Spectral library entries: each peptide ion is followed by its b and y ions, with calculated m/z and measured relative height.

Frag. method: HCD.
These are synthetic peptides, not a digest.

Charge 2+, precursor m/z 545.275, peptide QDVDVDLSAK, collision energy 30
147.113,167 y_1|218.150,156 y_2|244.093,224 b_2|305.182,314 y_3|343.161,77 b_3|418.266,362 y_4|423.732,15 y_8++|458.188,14 b_4
533.293,663 y_5|632.361,496 y_6|747.388,999 y_7|846.457,386 y_8|943.437,15 b_9|961.484,185 y_9

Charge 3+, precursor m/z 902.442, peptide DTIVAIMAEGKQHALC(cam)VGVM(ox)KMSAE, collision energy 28
148.060,197 y_1|217.082,459 b_2|219.098,87 y_2|330.166,976 b_3|429.234,747 b_4|500.271,999 b_5|565.265,145 y_5|613.356,357 b_6
697.858,193 b_13++|712.300,141 y_6|724.838,95 y_13++|733.377,324 b_14++|744.396,163 b_7|789.919,215 b_15++|815.433,272 b_8|852.915,75 y_15++
868.390,340 y_8|869.934,79 b_16++|881.426,921 y_16++|919.469,142 b_17++|944.476,89 b_9|945.947,266 y_17++|967.459,159 y_9|981.466,603 y_18++
1046.986,942 y_19++|1071.031,83 b_20++|1103.528,639 y_20++|1127.489,211 y_10|1139.047,816 y_21++|1188.581,533 y_22++|1240.573,131 y_11|1257.651,76 b_12

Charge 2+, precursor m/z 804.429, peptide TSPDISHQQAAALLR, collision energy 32
175.119,168 y_1|189.087,79 b_2|288.203,57 y_2|401.167,78 b_4|401.287,34 y_3|472.324,45 y_4|504.291,227 y_9++|514.251,50 b_5
543.361,79 y_5|547.807,150 y_10++|604.349,222 y_11++|614.398,136 y_6|661.862,52 y_12++|710.389,999 y_13++|738.342,44 b_7|742.457,316 y_7
753.905,140 y_14++|866.400,51 b_8|870.516,482 y_8|994.459,44 b_9|1007.574,331 y_9|1065.496,42 b_10|1094.607,611 y_10|1207.691,62 y_11
1322.718,90 y_12|1419.770,93 y_13

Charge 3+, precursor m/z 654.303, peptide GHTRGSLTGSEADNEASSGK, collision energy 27
147.113,51 y_1|195.088,146 b_2|204.134,143 y_2|291.166,182 y_3|355.191,107 b_7++|378.198,186 y_4|405.714,430 b_8++|434.225,218 b_9++
439.696,128 y_9++|449.235,218 y_5|477.741,402 b_10++|542.263,999 b_11++|576.244,99 y_12++|577.781,515 b_12++|578.278,507 y_6|596.290,82 b_6
626.768,137 y_13++|635.295,326 b_13++|692.316,374 b_14++|692.321,374 y_7|709.374,269 b_7|756.837,190 b_15++|807.348,582 y_8|810.422,104 b_8
867.443,154 b_9|878.385,808 y_9|879.388,324 b_18++|883.911,252 y_18++|954.475,141 b_10|1007.428,230 y_10|1151.481,142 y_12

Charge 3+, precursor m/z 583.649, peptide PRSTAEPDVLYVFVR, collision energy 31
175.119,109 y_1|254.161,15 b_2|274.187,49 y_2|321.664,45 b_6++|342.197,17 y_5++|370.190,34 b_7++|398.739,14 y_6++|421.256,300 y_3
427.704,252 b_8++|442.241,21 b_4|477.238,208 b_9++|513.278,86 b_5|520.324,470 y_4|533.780,60 b_10++|554.313,54 y_9++|615.312,37 b_11++
642.321,534 b_6|683.388,999 y_5|796.472,422 y_6|854.400,623 b_8|895.540,88 y_7|953.469,354 b_9|1010.567,52 y_8|1066.553,150 b_10
1107.620,33 y_9|1229.616,17 b_11

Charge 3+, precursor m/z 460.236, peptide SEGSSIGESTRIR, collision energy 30
175.119,30 y_1|217.082,115 b_2|274.103,17 b_3|316.696,20 y_5++|409.728,102 y_7++|466.270,53 y_8++|509.786,118 y_9++|553.302,102 y_10++
581.812,999 y_11++|646.334,61 y_12++|818.448,17 y_7